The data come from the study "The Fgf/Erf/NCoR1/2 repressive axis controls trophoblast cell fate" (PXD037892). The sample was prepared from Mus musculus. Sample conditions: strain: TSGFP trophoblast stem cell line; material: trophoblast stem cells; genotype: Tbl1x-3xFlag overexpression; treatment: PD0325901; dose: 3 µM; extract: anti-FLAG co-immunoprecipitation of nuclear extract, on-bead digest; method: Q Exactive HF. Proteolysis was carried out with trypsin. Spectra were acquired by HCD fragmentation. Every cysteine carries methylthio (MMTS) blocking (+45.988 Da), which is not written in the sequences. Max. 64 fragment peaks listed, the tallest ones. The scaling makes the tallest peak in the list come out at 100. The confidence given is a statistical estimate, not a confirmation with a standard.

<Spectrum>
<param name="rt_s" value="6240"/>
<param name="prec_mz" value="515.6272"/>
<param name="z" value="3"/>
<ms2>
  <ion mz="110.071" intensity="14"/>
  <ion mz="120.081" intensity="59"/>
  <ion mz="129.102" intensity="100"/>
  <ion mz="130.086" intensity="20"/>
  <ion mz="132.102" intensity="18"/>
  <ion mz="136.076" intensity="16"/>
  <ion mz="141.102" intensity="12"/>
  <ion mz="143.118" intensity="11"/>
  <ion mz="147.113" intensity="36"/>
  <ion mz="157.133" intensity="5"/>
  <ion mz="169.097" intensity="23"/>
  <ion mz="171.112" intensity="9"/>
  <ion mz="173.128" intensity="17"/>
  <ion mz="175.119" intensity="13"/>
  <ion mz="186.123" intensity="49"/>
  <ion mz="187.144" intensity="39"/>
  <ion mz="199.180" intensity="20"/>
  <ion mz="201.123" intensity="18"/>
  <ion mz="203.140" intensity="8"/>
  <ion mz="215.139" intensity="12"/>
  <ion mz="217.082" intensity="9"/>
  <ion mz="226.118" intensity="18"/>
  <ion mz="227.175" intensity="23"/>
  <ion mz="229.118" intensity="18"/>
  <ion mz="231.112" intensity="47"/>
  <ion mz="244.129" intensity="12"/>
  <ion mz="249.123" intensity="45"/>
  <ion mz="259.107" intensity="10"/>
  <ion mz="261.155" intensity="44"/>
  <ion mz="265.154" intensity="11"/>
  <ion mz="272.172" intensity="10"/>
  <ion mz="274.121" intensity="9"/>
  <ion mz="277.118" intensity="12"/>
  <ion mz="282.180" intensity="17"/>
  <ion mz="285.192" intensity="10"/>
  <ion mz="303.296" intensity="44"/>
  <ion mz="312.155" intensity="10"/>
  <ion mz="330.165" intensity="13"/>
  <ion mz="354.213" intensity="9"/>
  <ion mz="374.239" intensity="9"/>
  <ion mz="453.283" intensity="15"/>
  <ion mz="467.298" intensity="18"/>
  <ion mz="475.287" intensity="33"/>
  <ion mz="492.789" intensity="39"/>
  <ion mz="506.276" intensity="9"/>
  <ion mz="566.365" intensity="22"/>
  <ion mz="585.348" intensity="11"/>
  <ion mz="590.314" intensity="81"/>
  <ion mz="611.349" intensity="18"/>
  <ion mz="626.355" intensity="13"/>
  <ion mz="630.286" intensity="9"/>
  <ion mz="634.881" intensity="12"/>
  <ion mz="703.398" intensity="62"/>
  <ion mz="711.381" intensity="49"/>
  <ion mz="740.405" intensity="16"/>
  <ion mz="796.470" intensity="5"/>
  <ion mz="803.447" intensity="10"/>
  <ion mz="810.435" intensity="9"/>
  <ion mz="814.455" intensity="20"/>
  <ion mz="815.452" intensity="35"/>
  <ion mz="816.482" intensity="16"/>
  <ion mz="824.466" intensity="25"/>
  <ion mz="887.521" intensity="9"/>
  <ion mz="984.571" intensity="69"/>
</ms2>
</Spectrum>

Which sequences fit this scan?
EFVGKPAILDTINK 0.99

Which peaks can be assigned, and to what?
* 120.081 = immonium F
* 129.102 = y1-18
* 130.086 = y1-17
* 141.102 = int. PA-28
* 147.113 = y1
* 169.097 = int. PA
* 186.123 = int. GK
* 187.144 = int. TI-28
* 199.180 = int. IL-28
* 201.123 = int. LD-28
* 215.139 = int. TI
* 217.082 = int. DT
* 227.175 = int. IL
* 229.118 = int. LD
* 244.129 = y2-17
* 249.123 = a2
* 259.107 = b2-18
* 261.155 = y2
* 277.118 = b2
* 282.180 = int. PAI
* 285.192 = int. VGK
* 312.155 = int. LDT-18
* 330.165 = int. LDT
* 354.213 = int. GKPA
* 374.239 = y3
* 475.287 = y4
* 492.789 = y9(2+)
* 585.348 = y11(2+)
* 590.314 = y5
* 634.881 = y12(2+)
* 703.398 = y6
* 711.381 = b7-18
* 816.482 = y7
* 824.466 = b8-18
* 887.521 = y8
* 984.571 = y9

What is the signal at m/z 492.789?
m/z 492.789: y9(2+), the last 9 residues (PAILDTINK), charge 2+.

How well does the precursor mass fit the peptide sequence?
Expected m/z 515.6276; deviation -0.8 ppm.

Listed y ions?
y1, y2, y3, y4, y5, y6, y7, y8, y9, y11 and y12.

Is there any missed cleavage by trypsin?
No, none.